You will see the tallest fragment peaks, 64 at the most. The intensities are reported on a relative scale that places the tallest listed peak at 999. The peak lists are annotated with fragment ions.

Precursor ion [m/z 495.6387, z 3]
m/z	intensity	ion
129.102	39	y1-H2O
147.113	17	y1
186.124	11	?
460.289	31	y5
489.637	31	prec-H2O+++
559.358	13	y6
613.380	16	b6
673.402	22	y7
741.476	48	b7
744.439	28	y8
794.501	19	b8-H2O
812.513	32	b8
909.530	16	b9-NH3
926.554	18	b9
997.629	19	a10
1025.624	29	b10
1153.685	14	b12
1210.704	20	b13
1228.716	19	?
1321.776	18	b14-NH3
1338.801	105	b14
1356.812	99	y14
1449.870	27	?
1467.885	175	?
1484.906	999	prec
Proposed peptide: KVRGTAKANVGAGKK
Estimated confidence: 0.99
PTMs: none
Calculated mass: 1483.8947 Da
Matched intensity: 88%
Bonds covered: 9 of 14
Protein: Small ribosomal subunit protein eS24 (RPS24, P62847)
Protein's organism: Homo sapiens
Neutral mass: 1483.894 Da

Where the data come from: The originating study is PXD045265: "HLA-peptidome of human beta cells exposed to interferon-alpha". Derived from Homo sapiens. The peptides under study were measured in the absence of a protease digestion step. Instrument used: Q Exactive HF.